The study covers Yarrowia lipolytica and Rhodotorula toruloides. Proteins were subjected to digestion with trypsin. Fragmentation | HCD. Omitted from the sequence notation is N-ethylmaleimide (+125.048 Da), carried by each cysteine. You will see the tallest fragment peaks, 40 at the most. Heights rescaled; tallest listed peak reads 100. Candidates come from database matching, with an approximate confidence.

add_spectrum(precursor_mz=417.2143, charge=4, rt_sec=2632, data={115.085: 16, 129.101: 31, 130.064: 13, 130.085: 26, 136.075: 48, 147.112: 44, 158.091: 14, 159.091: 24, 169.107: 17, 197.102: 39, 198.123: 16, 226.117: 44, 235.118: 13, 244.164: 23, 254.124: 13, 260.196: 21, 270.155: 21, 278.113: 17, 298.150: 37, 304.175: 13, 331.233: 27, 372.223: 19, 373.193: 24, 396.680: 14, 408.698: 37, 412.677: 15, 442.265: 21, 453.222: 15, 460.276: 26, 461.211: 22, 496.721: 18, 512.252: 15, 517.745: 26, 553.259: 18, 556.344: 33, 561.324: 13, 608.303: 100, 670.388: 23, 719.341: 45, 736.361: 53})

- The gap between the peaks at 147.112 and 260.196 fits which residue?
  The gap is 113.084, which matches leucine or isoleucine (L/I), residue mass 113.084.

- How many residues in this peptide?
  Its length is 14 residues.

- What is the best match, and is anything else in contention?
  {"IPHYHAWEATEALK": "secure, 99%"}

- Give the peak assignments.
  129.101 = y1-H2O, 130.085 = y1-NH3, 136.075 = imm Y, 147.112 = y1, 159.091 = imm W, 260.196 = y2, 331.233 = y3, 442.265 = y4-H2O, 453.222 = b7++, 460.276 = y4, 517.745 = b8++, 553.259 = b9++, 561.324 = y5, 719.341 = y12-H2O++